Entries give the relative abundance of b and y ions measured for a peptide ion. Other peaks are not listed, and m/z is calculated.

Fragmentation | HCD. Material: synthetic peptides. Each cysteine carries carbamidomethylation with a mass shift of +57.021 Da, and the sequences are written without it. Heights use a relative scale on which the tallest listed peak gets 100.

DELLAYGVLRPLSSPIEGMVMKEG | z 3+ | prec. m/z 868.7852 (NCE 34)
245.077 [100] = b2
333.177 [23] = y3
358.161 [71] = b3
464.217 [15] = y4
471.245 [16] = b4
542.282 [8] = b5
545.767 [2] = y10(2+)
563.286 [4] = y5
705.345 [2] = b6
751.348 [6] = y7
815.918 [3] = y15(2+)
872.460 [4] = y16(2+)
880.390 [4] = y8
921.994 [3] = y17(2+)
950.505 [16] = y18(2+)
1032.037 [14] = y19(2+)
1067.555 [17] = y20(2+)
1090.527 [3] = y10
1124.097 [8] = y21(2+)
1130.620 [3] = b10
1180.639 [2] = y22(2+)
1474.728 [2] = y14

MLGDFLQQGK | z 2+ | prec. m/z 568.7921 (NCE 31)
147.113 [2] = y1
204.134 [5] = y2
245.132 [20] = b2
302.153 [4] = b3
332.193 [12] = y3
417.180 [3] = b4
460.251 [9] = y4
503.272 [4] = y9(2+)
573.336 [11] = y5
720.404 [16] = y6
835.431 [10] = y7
892.452 [100] = y8
1005.536 [21] = y9

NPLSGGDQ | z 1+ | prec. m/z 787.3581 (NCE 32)
147.076 [38] = y1
212.103 [51] = b2
262.103 [25] = y2
319.125 [10] = y3
325.187 [100] = b3
376.146 [12] = y4
412.219 [40] = b4
463.178 [39] = y5
469.241 [7] = b5
526.262 [8] = b6
576.262 [9] = y6
641.289 [15] = b7
673.315 [62] = y7

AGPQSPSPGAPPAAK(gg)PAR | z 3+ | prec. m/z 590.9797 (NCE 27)
226.119 [8] = b3
343.209 [4] = y3
354.177 [4] = b4
412.741 [9] = y7(2+)
441.209 [4] = b5
461.267 [100] = y8(2+)
496.785 [1] = y9(2+)
538.262 [1] = b6
573.823 [13] = y11(2+)
585.347 [2] = y4
617.339 [2] = y12(2+)
625.294 [3] = b7
656.384 [4] = y5
665.865 [9] = y13(2+)
709.381 [8] = y14(2+)
722.347 [5] = b8
727.421 [5] = y6
779.368 [5] = b9
824.474 [30] = y7
850.405 [19] = b10
921.526 [19] = y8
1146.638 [1] = y11

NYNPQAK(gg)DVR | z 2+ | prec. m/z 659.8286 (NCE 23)
175.119 [8] = y1
274.187 [27] = y2
278.114 [77] = b2
389.214 [7] = y3
392.156 [25] = b3
464.254 [16] = y7(2+)
521.275 [52] = y8(2+)
602.807 [15] = y9(2+)
617.268 [3] = b5
631.352 [10] = y4
702.389 [11] = y5
830.448 [3] = y6
927.501 [100] = y7
930.443 [6] = b7
1041.544 [34] = y8
1045.470 [16] = b8

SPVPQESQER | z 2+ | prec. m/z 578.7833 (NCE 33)
175.119 [4] = y1
185.092 [42] = b2
284.160 [19] = b3
388.680 [1] = y6(2+)
437.207 [85] = y7(2+)
486.741 [5] = y8(2+)
519.252 [7] = y4
648.295 [11] = y5
776.353 [8] = y6
873.406 [100] = y7
972.474 [6] = y8

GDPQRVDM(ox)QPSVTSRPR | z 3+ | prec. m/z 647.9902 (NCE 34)
173.056 [9] = b2
175.119 [18] = y1
258.156 [9] = y4(2+)
272.172 [45] = y2
308.680 [9] = y5(2+)
358.214 [9] = y6(2+)
450.257 [100] = y8(2+)
514.286 [9] = y9(2+)
515.305 [18] = y4
587.803 [36] = y10(2+)
616.353 [55] = y5
653.337 [9] = b6
694.851 [18] = y12(2+)
715.421 [27] = y6
768.363 [45] = b7
802.453 [27] = y7
899.506 [55] = y8
915.399 [9] = b8
1043.458 [18] = b9

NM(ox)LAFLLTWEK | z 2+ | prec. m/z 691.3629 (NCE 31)
147.113 [10] = y1
262.086 [100] = b2
276.155 [9] = y2
375.170 [31] = b3
446.207 [17] = b4
462.235 [21] = y3
563.282 [29] = y4
593.275 [4] = b5
676.366 [24] = y5
789.451 [23] = y6
936.519 [47] = y7
1007.556 [52] = y8
1120.640 [45] = y9

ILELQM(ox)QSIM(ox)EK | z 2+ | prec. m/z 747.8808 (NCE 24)
147.113 [16] = y1
227.175 [88] = b2
276.155 [25] = y2
356.218 [100] = b3
423.191 [66] = y3
469.302 [28] = b4
513.733 [22] = y8(2+)
536.275 [22] = y4
570.275 [53] = y9(2+)
597.361 [22] = b5
623.307 [53] = y5
634.797 [62] = y10(2+)
691.339 [47] = y11(2+)
744.396 [16] = b6
751.365 [41] = y6
872.455 [19] = b7
898.401 [81] = y7
959.487 [9] = b8
1026.459 [91] = y8
1072.571 [12] = b9
1139.543 [75] = y9
1219.606 [9] = b10
1268.586 [75] = y10
1348.649 [6] = b11